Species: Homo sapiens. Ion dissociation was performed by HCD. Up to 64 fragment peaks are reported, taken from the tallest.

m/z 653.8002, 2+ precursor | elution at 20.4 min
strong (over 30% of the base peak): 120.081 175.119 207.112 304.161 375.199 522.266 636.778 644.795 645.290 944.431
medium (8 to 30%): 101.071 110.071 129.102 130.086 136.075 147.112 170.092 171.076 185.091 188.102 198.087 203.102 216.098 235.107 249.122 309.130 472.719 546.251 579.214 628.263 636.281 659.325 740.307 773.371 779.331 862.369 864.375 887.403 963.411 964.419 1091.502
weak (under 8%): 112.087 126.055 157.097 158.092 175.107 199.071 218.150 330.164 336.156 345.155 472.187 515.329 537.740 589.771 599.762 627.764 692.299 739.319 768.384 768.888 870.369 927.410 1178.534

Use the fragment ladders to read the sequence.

The 2+ precursor ion, m/z 653.8002, has neutral mass 1305.586 Da.

y-ion series, C-terminus onward, starting at 19.018 (water plus a proton):
y1 175.119: +156.101 = R
y2 304.161: +129.042 = E
y3 375.199: +71.038 = A
y4 522.266: +147.067 = F
y5 659.325: +137.059 = H
y6 773.371: +114.046 = N
y7 887.403: +114.032 = N
y8 944.431: +57.028 = G
y9 1091.502: +147.071 = F
y10 1178.534: +87.032 = S
What is left from the last y ion to MH+: 128.06 = Q

The match is the peptide QSFGNNHFAER. Its calculated mass is 1305.585 Da.

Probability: 99%
Labelled peaks: 101.07 (a1) | 110.07 (Imm-H) | 112.09 (Imm-R-NH3) | 120.08 (Imm-F) | 158.09 (y1-NH3) | 175.12 (y1) | 188.10 (a2) | 198.09 (b2-H2O) | 199.07 (b2-NH3) | 207.11 (internal SF-CO) | 216.10 (b2) | 235.11 (internal SF) | 304.16 (y2) | 330.16 (y5++) | 345.16 (b3-H2O) | 375.20 (y3) | 472.72 (y8++) | 522.27 (y4) | 537.74 (y9-NH3++) | 546.25 (y9++) | 589.77 (y10++) | 644.80 (p-H2O++) | 645.29 (p-NH3++) | 659.33 (y5) | 773.37 (y6) | 887.40 (y7) | 927.41 (y8-NH3) | 944.43 (y8) | 1091.50 (y9) | 1178.53 (y10)